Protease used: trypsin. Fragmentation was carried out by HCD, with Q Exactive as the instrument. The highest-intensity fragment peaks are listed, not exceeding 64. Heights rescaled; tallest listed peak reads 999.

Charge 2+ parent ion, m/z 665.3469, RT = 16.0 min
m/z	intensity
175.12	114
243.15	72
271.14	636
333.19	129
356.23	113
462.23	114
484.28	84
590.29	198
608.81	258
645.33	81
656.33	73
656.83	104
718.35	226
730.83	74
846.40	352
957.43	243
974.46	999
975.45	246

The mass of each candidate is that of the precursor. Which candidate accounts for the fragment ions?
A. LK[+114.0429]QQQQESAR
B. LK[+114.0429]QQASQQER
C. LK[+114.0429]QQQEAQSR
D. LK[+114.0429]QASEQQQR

Pick A, LK[+114.0429]QQQQESAR.

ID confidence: 99%
Matched peaks: y1 175.12, y3 333.19, b2 356.23, y4 462.23, b3 484.28, y5 590.29, y9++ 608.81, precursor-H2O++ 656.33, precursor-NH3++ 656.83, y6 718.35, y7 846.40, y8-NH3 957.43, y8 974.46